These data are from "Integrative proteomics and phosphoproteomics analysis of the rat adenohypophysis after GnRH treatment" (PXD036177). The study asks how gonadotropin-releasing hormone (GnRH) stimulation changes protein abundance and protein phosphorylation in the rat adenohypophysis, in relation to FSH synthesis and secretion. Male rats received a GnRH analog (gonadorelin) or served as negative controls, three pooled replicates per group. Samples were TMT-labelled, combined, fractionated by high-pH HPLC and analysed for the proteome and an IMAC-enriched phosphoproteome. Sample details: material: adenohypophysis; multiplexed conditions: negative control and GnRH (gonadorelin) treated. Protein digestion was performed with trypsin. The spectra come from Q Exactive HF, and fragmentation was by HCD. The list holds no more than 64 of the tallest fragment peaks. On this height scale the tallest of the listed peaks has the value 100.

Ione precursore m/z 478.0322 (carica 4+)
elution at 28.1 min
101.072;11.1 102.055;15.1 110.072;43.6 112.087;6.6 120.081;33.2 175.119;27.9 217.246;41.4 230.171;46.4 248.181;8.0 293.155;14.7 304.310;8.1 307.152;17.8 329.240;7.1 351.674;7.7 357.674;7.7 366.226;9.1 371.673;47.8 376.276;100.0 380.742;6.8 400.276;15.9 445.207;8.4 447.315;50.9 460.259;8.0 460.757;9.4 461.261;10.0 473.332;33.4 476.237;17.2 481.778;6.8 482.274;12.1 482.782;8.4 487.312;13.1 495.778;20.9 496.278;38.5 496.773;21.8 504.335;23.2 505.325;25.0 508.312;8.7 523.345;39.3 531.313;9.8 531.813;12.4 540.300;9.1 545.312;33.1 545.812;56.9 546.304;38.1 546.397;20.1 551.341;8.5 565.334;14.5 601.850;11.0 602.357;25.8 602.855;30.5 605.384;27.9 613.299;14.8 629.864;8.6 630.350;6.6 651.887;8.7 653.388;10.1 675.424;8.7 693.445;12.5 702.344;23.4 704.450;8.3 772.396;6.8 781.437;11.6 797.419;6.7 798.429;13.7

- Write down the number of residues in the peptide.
  Residue count: 10.

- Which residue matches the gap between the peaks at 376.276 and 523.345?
  It works out to 147.069, which fits phenylalanine (F) (residue mass 147.068).

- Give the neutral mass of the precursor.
  1908.100 Da, the result of (m/z minus 1.00728) times 4.

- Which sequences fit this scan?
  (tmt)-LK(tmt)EEGNEQFK(tmt)
Confidence in the match: almost certain, 99%
Other possibilities: none close

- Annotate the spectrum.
  * 376.276 = y1 +K(tmt)
* 523.345 = y2 +F
* 508.312 = b5++
* 565.334 = b6++ +N
* 101.072 = imm(Q)
* 102.055 = imm(E)
* 120.081 = imm(F)
* 230.171 = cleaved tag